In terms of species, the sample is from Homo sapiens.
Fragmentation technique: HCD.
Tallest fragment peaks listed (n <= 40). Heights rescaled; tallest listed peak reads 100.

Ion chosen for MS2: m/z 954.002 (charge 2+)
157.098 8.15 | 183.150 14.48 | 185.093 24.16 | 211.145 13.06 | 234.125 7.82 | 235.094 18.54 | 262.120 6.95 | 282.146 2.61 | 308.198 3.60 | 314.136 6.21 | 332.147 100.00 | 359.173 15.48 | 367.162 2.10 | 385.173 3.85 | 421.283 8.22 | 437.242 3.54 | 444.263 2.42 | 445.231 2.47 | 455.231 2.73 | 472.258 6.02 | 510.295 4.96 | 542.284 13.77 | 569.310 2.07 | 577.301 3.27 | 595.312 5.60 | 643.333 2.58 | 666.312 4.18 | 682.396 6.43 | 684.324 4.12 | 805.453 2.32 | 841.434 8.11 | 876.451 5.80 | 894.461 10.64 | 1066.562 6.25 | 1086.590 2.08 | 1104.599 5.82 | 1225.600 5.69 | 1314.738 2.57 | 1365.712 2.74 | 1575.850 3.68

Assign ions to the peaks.
internal PS-CO (157.098), internal PI-CO (183.150), internal PS (185.093), internal PI (211.145), a2 (234.125), y2 (235.094), b2 (262.120), internal PIP (308.198), y3-H2O (314.136), y3 (332.147), b3 (359.173), internal PESA (385.173), internal PIPI (421.283), internal PIPE (437.242), a4 (444.263), y4 (445.231), b4-NH3 (455.231), b4 (472.258), internal PTTPL (510.295), y5 (542.284), b5 (569.310), internal PIPESA (595.312), y6 (643.333), b6 (682.396), y8 (841.434), y9-H2O (894.461), b10 (1066.562), y12 (1225.600), b13 (1365.712), b15 (1575.850)

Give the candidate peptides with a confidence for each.
NFPIPIPESAPTTPLPSE
Confidence: 99%

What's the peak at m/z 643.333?
m/z 643.333 = y6; the last 6 residues (TPLPSE), charge 1+.